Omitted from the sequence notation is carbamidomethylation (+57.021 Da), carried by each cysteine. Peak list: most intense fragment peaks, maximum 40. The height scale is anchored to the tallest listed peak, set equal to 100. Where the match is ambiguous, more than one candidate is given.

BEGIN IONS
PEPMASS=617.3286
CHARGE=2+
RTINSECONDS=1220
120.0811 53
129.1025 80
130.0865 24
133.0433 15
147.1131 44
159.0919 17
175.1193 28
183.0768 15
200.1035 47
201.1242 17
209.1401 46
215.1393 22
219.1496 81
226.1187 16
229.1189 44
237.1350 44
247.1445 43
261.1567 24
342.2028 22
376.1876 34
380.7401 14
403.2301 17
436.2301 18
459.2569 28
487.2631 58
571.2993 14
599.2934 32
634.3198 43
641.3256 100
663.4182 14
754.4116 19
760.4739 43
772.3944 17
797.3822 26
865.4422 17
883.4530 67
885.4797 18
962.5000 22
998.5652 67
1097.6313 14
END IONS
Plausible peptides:
* ASLDKELMAQK [tentative]
Precursor neutral mass: 1232.643 Da
Peak labels:
y1-H2O: 129.1025
y1-NH3: 130.0865
y1: 147.1131
y8: 962.5000

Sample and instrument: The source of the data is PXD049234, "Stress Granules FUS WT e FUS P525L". Source species: Homo sapiens. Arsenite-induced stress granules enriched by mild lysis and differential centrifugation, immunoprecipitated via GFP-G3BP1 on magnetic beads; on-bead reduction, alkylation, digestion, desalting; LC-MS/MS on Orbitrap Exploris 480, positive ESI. The sample: material: stress granule immunoprecipitate; genotype: FUS P525L; treatment: anti-GFP pull-down (GFP-G3BP1); stress: sodium arsenite 0.5 mM. The digesting enzyme was trypsin. Instrument: Orbitrap Exploris 480 (fragmentation by HCD).